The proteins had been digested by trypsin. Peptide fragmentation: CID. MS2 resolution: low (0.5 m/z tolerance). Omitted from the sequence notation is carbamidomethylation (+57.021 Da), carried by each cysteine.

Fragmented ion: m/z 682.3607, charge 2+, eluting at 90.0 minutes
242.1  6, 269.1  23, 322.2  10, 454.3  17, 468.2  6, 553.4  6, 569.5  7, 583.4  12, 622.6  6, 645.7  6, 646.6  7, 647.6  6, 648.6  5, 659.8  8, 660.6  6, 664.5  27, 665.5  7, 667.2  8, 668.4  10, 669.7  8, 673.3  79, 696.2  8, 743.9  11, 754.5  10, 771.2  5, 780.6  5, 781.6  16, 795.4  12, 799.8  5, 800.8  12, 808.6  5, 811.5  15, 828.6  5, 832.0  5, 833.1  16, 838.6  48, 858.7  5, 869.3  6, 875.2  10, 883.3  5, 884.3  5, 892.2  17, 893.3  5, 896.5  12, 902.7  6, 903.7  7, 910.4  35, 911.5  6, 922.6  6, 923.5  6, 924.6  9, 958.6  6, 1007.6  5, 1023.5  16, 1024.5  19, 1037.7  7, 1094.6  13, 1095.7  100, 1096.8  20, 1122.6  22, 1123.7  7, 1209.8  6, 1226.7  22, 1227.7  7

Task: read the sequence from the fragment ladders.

The neutral mass calculated from the precursor m/z 682.3607 and charge 2+ is 1362.707 Da.

In the y series, reading runs from the C-terminus and begins at water plus a proton (19.018):
y(n) 242.1: +223.1 = an unresolved gap
y(n) 454.3: +212.2 = a gap that fits D + P, or L/I + V (order open)
y(n) 569.5: +115.2 = D
y(n) 668.4: +98.9 = V
y(n) 781.6: +113.2 = L/I
y(n) 896.5: +114.9 = D
y(n) 1024.5: +128.0 = K/Q
y(n) 1095.7: +71.2 = A
y(n) 1226.7: +131.0 = M
Difference between MH+ and the last y ion: 137.0 = H

The b series goes from the N-terminus, and its starting value is a proton (1.007):
b2 269.1: +268.1 = a gap that fits H + M (order open)
b4 468.2: +199.1 = a gap that fits A + K/Q (order open)
b5 583.4: +115.2 = D
b6 696.2: +112.8 = L/I
b7 795.4: +99.2 = V
b8 910.4: +115.0 = D
b9 1023.5: +113.1 = L/I
b10 1122.6: +99.1 = V
How far from the last b ion to MH+ minus water? 223.1 = an unresolved gap

That gives HMA(K/Q)DLVDLV<gap 223.1>; these steps do not settle the rest. Leu and Ile weigh the same, so both are written L.

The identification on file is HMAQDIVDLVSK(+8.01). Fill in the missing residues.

The gap of 223.1 is SK(+8.01), calculated 223.141.
Total: 1362.706 Da calculated, 1362.707 Da from the precursor.

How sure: confident, 99%
Peak identities:
y(2) 242.1
b(2) 269.1
b(3)-H2O 322.2
y(4) 454.3
b(4) 468.2
y(5) 569.5
b(5) 583.4
y(6) 668.4
p-H2O++ 673.3
b(6) 696.2
y(7) 781.6
b(7) 795.4
y(8) 896.5
b(8) 910.4
b(8) M+1 911.5
y(9)-NH3 1007.6
b(9) 1023.5
y(9) 1024.5
a(10) 1094.6
y(10) 1095.7
y(10) M+1 1096.8
b(10) 1122.6
b(10) M+1 1123.7
y(11) 1226.7
y(11) M+1 1227.7